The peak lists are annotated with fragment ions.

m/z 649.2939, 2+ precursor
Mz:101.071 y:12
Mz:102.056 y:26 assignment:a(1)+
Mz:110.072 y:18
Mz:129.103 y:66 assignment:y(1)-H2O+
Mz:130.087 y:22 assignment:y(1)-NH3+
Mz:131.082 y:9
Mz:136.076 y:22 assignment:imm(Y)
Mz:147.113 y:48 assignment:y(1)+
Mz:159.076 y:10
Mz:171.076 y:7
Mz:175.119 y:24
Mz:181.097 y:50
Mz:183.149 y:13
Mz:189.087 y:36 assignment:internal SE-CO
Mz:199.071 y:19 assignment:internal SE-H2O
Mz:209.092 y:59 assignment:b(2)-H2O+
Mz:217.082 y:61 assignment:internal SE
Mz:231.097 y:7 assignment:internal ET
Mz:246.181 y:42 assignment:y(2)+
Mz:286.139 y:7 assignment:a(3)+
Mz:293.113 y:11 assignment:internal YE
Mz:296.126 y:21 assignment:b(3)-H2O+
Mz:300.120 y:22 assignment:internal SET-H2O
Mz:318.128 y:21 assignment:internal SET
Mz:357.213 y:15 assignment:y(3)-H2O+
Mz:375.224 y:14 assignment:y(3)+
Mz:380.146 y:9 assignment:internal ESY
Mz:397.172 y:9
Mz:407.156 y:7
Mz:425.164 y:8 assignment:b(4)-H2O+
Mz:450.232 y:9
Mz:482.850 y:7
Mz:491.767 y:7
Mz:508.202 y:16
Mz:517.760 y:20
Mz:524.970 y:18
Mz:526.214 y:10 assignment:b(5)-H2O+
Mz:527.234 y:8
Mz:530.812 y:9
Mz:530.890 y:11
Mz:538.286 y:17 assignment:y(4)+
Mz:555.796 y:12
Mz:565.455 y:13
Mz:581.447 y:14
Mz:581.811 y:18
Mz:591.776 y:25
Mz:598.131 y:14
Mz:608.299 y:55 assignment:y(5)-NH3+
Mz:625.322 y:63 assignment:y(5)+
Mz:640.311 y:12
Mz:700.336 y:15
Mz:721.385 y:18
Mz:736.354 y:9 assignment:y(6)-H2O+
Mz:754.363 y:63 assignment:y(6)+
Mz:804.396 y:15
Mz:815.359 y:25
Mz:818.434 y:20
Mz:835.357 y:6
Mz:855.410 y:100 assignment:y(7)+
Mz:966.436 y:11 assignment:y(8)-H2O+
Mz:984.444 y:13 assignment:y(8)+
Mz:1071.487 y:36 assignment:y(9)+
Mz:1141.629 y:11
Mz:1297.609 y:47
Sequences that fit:
1. EPSETESYEVK (prob. 99%)
Precursor mass error: +0.9 ppm

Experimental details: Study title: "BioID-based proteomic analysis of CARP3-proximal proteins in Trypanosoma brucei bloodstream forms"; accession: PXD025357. The origin of the sample is Trypanosoma brucei. Recorded for this sample: material: cells; time: bloodstream form. The protease used was trypsin. The instrument in this experiment was Q Exactive. Fragment peaks have been charge-reduced to 1+ wherever their charge could be determined.